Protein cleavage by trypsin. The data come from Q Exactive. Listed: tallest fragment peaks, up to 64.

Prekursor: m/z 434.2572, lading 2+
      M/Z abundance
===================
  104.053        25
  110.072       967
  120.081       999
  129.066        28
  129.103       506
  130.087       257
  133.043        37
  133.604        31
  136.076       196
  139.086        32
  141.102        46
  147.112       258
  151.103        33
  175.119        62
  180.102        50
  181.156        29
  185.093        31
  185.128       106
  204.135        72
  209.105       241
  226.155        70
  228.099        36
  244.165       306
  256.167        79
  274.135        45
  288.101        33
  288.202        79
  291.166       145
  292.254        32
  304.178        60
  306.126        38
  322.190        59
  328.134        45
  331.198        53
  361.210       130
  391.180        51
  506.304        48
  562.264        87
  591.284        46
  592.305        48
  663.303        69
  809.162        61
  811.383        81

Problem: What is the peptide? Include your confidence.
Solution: HALALASGK
Match confidence: secure
Close rivals: none

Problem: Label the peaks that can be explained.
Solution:
| m/z | ion |
|---|---|
| 110.072 | Imm-H |
| 129.103 | y1-H2O |
| 130.087 | y1-NH3 |
| 147.112 | y1 |
| 204.135 | y2 |
| 209.105 | b2 |
| 256.167 | internal ALA |
| 274.135 | y3-NH3 |
| 291.166 | y3 |
| 304.178 | b3-H2O |
| 322.190 | b3 |
| 361.210 | b8(2+) |
| 506.304 | b5 |

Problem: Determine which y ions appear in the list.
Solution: y1, y2 and y3.

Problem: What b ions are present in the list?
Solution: b2, b3, b5 and b8.